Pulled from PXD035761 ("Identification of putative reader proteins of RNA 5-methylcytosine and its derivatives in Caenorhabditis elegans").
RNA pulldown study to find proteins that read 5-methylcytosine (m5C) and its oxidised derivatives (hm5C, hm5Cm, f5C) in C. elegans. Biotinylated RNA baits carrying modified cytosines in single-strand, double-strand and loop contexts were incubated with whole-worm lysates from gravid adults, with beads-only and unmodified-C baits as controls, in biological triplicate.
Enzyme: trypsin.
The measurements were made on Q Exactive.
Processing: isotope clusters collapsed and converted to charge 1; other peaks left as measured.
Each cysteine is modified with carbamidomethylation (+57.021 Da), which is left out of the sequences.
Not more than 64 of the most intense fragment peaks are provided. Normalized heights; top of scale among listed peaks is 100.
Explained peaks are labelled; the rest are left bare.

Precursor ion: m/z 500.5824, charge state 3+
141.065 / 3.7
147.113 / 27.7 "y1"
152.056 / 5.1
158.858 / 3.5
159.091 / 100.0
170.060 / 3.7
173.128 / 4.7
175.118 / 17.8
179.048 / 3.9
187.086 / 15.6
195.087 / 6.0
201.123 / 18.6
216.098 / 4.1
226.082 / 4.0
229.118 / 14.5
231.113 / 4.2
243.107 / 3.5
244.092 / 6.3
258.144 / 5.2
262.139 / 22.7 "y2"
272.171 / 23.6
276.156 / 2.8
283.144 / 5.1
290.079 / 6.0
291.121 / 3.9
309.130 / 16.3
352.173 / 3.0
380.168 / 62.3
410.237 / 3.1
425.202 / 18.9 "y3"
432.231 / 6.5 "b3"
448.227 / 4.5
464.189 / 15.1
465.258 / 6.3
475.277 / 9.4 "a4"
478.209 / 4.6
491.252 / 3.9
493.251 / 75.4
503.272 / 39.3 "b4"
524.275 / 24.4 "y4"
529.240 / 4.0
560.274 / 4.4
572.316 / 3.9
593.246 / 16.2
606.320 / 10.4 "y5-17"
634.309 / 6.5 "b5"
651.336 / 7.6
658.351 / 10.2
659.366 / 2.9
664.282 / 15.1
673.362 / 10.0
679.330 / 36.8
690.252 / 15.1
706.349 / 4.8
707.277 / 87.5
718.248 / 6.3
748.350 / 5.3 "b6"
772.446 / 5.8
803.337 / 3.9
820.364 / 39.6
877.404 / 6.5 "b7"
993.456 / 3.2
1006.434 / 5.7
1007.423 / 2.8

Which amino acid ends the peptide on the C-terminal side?
K = lysine.

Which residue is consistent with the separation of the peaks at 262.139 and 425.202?
They sit 163.063 apart, and that matches tyrosine (Y) (residue mass 163.063).

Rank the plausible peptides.
RFQAMNEVVYDK (confidence 0.99)

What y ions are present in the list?
y1, y2, y3 and y4.